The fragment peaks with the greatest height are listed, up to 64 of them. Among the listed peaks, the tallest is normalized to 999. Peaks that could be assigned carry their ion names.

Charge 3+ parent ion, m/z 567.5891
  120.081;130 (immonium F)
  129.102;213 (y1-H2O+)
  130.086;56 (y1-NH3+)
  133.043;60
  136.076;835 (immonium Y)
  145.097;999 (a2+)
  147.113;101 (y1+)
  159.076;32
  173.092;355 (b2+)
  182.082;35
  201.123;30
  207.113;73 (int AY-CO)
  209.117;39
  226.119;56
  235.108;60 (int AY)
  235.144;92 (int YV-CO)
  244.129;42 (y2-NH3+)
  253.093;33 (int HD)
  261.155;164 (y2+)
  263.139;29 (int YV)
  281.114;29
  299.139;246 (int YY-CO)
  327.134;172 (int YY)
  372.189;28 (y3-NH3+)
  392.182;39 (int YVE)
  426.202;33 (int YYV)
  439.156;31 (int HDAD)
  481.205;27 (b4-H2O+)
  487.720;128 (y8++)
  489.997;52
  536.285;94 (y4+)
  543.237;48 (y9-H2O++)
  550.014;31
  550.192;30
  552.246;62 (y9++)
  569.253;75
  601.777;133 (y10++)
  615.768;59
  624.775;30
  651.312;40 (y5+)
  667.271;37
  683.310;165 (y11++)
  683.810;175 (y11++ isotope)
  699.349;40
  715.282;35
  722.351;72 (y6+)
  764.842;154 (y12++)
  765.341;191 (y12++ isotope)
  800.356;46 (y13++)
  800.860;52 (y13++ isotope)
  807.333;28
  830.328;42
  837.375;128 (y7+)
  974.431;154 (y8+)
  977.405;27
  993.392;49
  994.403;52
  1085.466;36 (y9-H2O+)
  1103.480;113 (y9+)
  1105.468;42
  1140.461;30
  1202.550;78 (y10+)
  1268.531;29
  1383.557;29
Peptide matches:
* TAYYVEHDADFQNK, 99%
Modified residues: none | Monoisotopic mass: 1699.7478 Da | Explained intensity: 85% | Bonds covered: 12 of 13 | Species: Aspergillus oryzae | Termini: one end was not made by the enzyme | Order not shown by the fragments: F11-Q12

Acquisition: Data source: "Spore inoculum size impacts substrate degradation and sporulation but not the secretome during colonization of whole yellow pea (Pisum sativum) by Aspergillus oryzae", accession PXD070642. Species listed for the study: Lathyrus oleraceus and Aspergillus oryzae RIB40. Conditions of this sample: material: aqueous extract of colonized pea; time: 7 days; medium: whole yellow pea (solid-state fermentation). Peptides were generated by digestion with trypsin. The spectra were recorded on Orbitrap Exploris 480.